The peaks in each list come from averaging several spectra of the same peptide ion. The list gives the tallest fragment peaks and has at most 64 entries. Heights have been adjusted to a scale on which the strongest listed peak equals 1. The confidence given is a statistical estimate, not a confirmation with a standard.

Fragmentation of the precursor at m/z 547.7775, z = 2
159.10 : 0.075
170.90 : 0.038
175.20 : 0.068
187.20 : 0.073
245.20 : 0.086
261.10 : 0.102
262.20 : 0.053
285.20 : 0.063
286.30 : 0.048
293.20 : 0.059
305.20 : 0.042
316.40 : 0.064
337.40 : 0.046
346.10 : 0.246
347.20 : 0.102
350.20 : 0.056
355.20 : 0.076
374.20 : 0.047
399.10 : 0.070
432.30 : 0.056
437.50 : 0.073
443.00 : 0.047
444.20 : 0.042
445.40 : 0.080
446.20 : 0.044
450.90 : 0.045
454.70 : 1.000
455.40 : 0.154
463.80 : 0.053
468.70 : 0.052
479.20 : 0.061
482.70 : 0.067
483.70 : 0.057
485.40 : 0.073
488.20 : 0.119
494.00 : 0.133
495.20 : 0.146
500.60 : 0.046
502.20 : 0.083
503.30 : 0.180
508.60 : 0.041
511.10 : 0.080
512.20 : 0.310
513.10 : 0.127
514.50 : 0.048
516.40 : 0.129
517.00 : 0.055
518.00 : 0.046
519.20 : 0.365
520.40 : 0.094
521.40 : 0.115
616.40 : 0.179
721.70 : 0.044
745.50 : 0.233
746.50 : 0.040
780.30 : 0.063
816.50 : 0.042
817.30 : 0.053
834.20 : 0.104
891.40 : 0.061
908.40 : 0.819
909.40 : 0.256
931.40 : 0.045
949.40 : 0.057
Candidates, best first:
1. SVYEQNLNK (confidence 99%)
Theoretical neutral mass: 1093.5404 Da; Intensity explained: 47%; Bonds covered: 6 of 8; Source protein: Transport protein particle subunit trs31 (trs31, Q9P7N9); Protein positions: 27-35; Taxon: Schizosaccharomyces pombe
Fragment assignments: a2+ = 159.10; b2+ = 187.20; y2+ = 261.10; b3+ = 350.20; y3+ = 374.20; y7++ = 454.70; b4+ = 479.20; y4+ = 488.20; y8-H2O++ = 495.20; y5+ = 616.40; y6+ = 745.50; y6+ M+1 = 746.50; b7-NH3+ = 817.30; b7+ = 834.20; y7-NH3+ = 891.40; y7+ = 908.40; y7+ M+1 = 909.40; b8-NH3+ = 931.40

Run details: The analysed material came from Schizosaccharomyces pombe. The data were collected using CID fragmentation. The fragment scans are low resolution (about ±0.5 m/z).